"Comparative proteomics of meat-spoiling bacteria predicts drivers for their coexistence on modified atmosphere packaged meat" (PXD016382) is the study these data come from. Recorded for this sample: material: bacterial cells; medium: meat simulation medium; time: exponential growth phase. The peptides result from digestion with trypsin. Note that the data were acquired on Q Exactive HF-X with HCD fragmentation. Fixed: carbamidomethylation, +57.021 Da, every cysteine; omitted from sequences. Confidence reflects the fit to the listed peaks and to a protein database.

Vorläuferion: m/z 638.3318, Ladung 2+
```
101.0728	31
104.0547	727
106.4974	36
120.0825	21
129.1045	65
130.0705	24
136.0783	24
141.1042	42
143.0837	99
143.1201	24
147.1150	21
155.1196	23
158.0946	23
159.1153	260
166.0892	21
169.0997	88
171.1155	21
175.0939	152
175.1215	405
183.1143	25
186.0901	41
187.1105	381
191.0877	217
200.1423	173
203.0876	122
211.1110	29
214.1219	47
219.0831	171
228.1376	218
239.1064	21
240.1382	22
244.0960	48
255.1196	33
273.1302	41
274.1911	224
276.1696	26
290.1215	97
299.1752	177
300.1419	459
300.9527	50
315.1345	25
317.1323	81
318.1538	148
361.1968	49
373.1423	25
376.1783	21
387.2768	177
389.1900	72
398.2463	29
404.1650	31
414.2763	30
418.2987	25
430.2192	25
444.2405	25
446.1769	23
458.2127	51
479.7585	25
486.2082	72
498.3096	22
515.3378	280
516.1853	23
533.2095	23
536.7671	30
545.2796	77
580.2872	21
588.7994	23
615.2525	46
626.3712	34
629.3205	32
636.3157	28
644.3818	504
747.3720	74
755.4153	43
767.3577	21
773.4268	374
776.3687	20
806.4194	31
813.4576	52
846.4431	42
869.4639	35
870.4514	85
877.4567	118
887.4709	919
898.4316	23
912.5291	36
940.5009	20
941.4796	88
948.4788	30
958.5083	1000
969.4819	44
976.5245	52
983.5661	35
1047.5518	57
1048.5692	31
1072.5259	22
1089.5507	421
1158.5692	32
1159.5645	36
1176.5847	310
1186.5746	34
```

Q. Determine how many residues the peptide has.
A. It contains 11 residues.

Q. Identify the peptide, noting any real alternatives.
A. VSMANEEQLVR
How sure: very high, 99%

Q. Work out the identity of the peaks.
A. 101.07 -> Q immonium, 104.05 -> M immonium, 158.09 -> y1-17, 159.12 -> a2, 169.10 -> b2-18, 175.09 -> int MA-28, 175.12 -> y1, 186.09 -> int AN, 187.11 -> b2, 191.09 -> int SM-28, 203.09 -> int MA, 219.08 -> int SM, 244.10 -> int NE, 274.19 -> y2, 290.12 -> int SMA, 300.14 -> b3-18, 315.13 -> int ANE, 318.15 -> b3, 361.20 -> a4, 373.14 -> int NEE, 387.28 -> y3, 389.19 -> b4, 404.17 -> int SMAN, 444.24 -> y7^2+, 446.18 -> int MANE, 479.76 -> y8^2+, 486.21 -> b5-17, 498.31 -> y4-17, 515.34 -> y4, 536.77 -> y9-17^2+, 545.28 -> y9^2+, 580.29 -> y10-17^2+, 588.80 -> y10^2+, 615.25 -> b6-17, 626.37 -> y5-18, 629.32 -> p-18^2+, 644.38 -> y5, 755.42 -> y6-18, 773.43 -> y6, 869.46 -> y7-18, 870.45 -> y7-17, 887.47 -> y7, 940.50 -> y8-18, 941.48 -> y8-17, 958.51 -> y8, 1072.53 -> y9-17, 1089.55 -> y9, 1158.57 -> y10-18, 1159.56 -> y10-17, 1176.58 -> y10
Probable co-eluting peptide: MGQLVGVEASER/2 at m/z 638.33, with 317.13 -> b3, 430.22 -> b4, 747.37 -> y7, 846.44 -> y8